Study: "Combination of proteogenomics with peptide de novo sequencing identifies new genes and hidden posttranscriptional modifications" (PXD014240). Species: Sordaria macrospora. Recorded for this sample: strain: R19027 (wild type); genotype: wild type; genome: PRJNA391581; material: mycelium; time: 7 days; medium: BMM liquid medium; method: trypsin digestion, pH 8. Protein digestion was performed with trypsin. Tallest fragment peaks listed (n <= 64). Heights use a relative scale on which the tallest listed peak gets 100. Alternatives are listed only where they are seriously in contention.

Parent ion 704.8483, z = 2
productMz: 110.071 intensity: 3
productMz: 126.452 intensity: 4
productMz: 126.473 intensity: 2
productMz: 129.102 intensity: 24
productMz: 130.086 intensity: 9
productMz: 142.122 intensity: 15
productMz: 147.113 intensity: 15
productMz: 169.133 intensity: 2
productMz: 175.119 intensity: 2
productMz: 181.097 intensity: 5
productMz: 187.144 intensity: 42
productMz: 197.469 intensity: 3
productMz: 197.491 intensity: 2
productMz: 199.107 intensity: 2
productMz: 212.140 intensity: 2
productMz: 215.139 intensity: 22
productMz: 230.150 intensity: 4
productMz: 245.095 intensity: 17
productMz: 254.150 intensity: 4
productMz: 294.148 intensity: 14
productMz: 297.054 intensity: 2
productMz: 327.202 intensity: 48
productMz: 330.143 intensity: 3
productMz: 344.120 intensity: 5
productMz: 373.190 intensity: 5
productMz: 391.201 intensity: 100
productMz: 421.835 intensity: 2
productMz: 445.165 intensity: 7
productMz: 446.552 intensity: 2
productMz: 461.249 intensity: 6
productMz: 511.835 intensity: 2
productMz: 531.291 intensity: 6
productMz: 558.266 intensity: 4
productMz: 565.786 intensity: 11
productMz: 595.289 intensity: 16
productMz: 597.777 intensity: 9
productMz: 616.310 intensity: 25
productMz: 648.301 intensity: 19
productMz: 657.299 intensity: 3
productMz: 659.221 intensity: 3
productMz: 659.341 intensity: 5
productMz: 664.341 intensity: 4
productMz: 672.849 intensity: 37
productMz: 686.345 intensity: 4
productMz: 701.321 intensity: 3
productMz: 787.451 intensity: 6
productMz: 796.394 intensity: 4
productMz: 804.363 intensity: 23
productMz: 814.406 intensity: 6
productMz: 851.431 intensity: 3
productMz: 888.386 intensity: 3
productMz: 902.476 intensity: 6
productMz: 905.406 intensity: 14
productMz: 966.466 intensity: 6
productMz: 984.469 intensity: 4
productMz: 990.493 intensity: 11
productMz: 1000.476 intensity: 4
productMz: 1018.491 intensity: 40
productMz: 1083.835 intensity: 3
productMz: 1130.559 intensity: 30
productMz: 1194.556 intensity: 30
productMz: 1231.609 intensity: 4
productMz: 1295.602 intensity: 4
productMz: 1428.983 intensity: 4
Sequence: ITGGNDKQGFPM[Oxidation]K
ID confidence: high
Formula: C60H97N17O20S
Calculated monoisotopic mass: 1407.6816 Da
Mass error: +0.3 ppm
Explained intensity: 81%
Organism: Sordaria macrospora
Neutral mass: 1407.682 Da
Stretches of unproven order: G3-N5, D6-K7, G9-F10
Interpreted peaks:
129.10 y(1)-H2O
130.09 y(1)-NH3
147.11 y(1)
187.14 a(2)
215.14 b(2)
230.15 y(2)-CH4SO
245.10 internal-PM[Oxidation]
254.15 b(3)-H2O
294.15 y(2)
327.20 y(3)-CH4SO
330.14 internal-TGGN
344.12 internal-GGND
373.19 y(3)-H2O
391.20 y(3)
461.25 internal-KQGF
531.29 y(5)-CH4SO
565.79 y(11)-CH4SO++
595.29 y(5)
597.78 y(11)++
616.31 y(12)-CH4SO++
648.30 y(12)++
672.85 parent-CH4SO++
686.35 b(7)
796.39 b(8)-H2O
814.41 b(8)
902.48 y(8)-CH4SO
966.47 y(8)
990.49 a(10)
1000.48 b(10)-H2O
1018.49 b(10)
1130.56 y(11)-CH4SO
1194.56 y(11)
1231.61 y(12)-CH4SO
1295.60 y(12)